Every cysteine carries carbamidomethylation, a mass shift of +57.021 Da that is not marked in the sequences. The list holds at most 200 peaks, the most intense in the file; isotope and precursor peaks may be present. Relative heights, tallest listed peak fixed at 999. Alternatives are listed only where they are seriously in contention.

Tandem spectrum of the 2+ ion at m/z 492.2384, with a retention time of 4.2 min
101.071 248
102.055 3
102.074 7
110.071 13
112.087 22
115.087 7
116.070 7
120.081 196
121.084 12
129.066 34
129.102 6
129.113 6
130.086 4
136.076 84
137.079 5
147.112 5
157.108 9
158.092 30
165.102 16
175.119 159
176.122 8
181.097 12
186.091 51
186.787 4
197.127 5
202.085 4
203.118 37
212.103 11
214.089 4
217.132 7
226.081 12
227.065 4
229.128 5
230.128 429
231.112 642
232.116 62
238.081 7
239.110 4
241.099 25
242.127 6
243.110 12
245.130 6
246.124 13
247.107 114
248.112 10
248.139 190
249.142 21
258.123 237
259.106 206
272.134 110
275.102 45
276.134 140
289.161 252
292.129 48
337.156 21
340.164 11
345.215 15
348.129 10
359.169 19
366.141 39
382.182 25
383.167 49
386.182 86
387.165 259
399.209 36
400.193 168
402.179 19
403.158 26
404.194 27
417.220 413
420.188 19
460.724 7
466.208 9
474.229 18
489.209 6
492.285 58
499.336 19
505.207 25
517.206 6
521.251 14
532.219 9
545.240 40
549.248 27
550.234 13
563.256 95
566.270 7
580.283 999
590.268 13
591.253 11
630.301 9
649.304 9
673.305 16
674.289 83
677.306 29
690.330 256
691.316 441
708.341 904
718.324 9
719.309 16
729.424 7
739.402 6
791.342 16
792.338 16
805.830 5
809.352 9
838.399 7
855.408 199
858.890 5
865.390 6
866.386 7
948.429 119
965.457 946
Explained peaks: 101.071 = a1; 102.074 = a1 13C; 112.087 = imm(R-17); 120.081 = imm(F); 121.084 = imm(F) 13C; 129.113 = imm(R); 136.076 = imm(Y); 137.079 = imm(Y) 13C; 157.108 = y1-18; 158.092 = y1-17; 175.119 = y1; 176.122 = y1 13C; 243.110 = QN internal; 248.139 = a2; 249.142 = a2 13C; 258.123 = b2-18; 259.106 = b2-17; 272.134 = y2-17; 276.134 = b2; 289.161 = y2; 292.129 = QY internal; 386.182 = b3-18; 387.165 = b3-17; 399.209 = y3-18; 400.193 = y3-17; 404.194 = b3; 417.220 = y3; 420.188 = QYQ internal; 549.248 = b4-18; 550.234 = b4-17; 563.256 = y4-17; 580.283 = y4; 677.306 = b5-18; 691.316 = y5-17; 708.341 = y5; 791.342 = b6-18; 809.352 = b6; 855.408 = y6
Top hit: QFQYQNR
ID confidence: very high
Chemical formula: C43H62N14O13
Share of listed intensity explained: 61%
Backbone bonds with an ion: 6 of 6
Neutral mass: 982.462 Da
Order not fixed by the main ion series: none

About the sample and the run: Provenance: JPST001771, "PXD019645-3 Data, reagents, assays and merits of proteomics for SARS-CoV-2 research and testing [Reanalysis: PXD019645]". Sample details: material: cells. The proteins had been digested by trypsin. Spectra from Orbitrap Fusion Lumos.